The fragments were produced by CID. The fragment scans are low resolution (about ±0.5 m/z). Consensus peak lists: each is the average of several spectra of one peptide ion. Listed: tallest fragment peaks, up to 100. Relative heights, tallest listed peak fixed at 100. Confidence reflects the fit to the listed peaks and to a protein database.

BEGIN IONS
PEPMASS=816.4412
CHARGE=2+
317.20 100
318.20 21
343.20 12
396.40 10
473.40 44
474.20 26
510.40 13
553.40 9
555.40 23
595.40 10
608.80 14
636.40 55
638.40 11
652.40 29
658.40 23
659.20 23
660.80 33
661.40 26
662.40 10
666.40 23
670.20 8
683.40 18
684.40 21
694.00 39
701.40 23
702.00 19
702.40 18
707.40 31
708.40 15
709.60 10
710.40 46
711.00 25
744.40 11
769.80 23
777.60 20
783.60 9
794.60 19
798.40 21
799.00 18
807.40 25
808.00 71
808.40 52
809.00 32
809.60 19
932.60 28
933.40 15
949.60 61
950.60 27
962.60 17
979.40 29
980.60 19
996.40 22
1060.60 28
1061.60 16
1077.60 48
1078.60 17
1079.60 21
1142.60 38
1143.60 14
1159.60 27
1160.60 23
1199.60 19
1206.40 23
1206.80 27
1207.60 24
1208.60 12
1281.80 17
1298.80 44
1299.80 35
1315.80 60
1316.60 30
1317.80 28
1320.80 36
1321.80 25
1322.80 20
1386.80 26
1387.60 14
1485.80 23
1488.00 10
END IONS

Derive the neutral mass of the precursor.
Take the m/z, subtract 1.00728, multiply what remains by 2, and you get 1630.868 Da.

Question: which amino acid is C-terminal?
Lysine, written K.

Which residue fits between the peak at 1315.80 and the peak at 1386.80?
For a gap of 71.00, the match is alanine (A), with residue mass 71.04.

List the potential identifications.
VLVNEQQNAYGVAVK, probability 99%

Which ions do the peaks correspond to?
y3+: 317.20
y5+: 473.40
b5+: 555.40
y6+: 636.40
y12++: 660.80
b6-NH3+: 666.40
b6+: 683.40
y7+: 707.40
y7+ 13C: 708.40
y13++: 710.40
prec-H2O++: 807.40
prec-NH3++: 808.40
y9+: 949.60
y9+ 13C: 950.60
b9+: 996.40
y10-NH3+: 1060.60
y10-NH3+ 13C: 1061.60
y10+: 1077.60
y10+ 13C: 1078.60
b10-NH3+: 1142.60
b10-NH3+ 13C: 1143.60
b10+: 1159.60
b10+ 13C: 1160.60
b11-NH3+: 1199.60
y11+: 1206.80
b12+: 1315.80
y12+: 1320.80
y12+ 13C: 1321.80
b13+: 1386.80
b14+: 1485.80

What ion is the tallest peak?
Peak m/z 317.20 -> y3+: the last 3 residues (AVK), charge 1+.

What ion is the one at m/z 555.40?
The signal at m/z 555.40 is annotated b5+: the first 5 residues (VLVNE), charge 1+.

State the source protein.
Inactive all-trans-retinol 13,14-reductase (retsatl, B0S6C5), residues 317 to 331.

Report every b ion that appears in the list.
b5, b6, b9, b10, b12, b13 and b14.